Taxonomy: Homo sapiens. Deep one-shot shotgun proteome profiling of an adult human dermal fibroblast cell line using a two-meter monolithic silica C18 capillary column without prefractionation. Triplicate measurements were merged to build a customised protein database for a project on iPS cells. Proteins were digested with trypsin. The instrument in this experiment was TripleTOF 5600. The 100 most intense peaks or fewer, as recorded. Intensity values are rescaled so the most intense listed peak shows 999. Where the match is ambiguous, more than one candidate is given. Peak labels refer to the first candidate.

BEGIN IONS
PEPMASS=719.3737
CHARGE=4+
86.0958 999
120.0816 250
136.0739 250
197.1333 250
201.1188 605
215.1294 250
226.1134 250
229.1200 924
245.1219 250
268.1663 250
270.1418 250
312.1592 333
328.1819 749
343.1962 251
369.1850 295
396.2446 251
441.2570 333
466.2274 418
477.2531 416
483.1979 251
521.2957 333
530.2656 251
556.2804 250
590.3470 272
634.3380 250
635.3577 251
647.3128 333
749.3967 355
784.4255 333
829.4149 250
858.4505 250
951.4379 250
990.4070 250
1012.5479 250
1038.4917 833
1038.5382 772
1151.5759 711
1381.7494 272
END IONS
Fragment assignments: 86.10 -> Imm-L/I, 229.12 -> b(2), 328.18 -> b(3), 634.34 -> y(6), 1012.55 -> b(9), 1038.49 -> y(10), 1151.58 -> y(11), 1381.75 -> b(13)
Candidates: {"DLVLLSEIEVAQANDIISSTEISSAEK": "90%"}
Precursor mass error: -3.5 ppm | Matched intensity: 35% | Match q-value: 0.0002 | Neutral mass: 2873.466 Da | Order not shown by the fragments: D1-L2, L4-E9, V10-A13, N14-I16, S18-E21, I22-K27